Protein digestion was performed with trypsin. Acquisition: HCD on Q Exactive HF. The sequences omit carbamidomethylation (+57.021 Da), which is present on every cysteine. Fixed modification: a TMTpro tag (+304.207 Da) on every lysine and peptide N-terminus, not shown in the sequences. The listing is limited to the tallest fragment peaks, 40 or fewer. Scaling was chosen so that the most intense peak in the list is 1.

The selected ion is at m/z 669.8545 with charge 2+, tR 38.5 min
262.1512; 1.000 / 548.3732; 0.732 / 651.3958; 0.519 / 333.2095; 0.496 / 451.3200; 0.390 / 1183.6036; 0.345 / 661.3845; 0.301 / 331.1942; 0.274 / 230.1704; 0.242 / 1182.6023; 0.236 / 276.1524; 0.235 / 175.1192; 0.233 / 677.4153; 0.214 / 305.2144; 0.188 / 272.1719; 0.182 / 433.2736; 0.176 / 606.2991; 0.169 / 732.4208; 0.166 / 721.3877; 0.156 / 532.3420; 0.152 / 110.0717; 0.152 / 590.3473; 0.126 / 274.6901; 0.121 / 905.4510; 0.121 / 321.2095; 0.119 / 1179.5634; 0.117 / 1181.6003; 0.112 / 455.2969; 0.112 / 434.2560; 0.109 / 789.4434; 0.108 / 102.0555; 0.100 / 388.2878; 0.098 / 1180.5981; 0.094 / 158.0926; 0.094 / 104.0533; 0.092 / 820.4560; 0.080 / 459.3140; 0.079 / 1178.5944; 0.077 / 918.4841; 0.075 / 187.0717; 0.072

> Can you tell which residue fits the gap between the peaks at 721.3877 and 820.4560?
It works out to 99.0683, which fits valine (V) (residue mass 99.0684).

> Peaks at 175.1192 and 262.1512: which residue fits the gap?
The interval measures 87.0320 and matches serine (S), residue mass 87.0320.

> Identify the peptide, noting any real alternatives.
EGVMVAADSR
Posterior probability: 99%

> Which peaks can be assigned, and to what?
y1+ +R at 175.1192; y2+ +S at 262.1512; y9+ at 905.4510; b1+ +E at 434.2560; b3+ +GV at 590.3473; b4+ +M at 721.3877; b5+ +V at 820.4560; y1-NH3+ at 158.0926; immonium E at 102.0555; immonium M at 104.0533; cleaved tag at 305.2144
Probably mixed in: QVEAGEDGNASVPK (3+, m/z 670.36): y1+ at 451.3200; b2+ at 532.3420; y2+ at 548.3732; b3+ at 661.3845; b4+ at 732.4208; b5+ at 789.4434; b6+ at 918.4841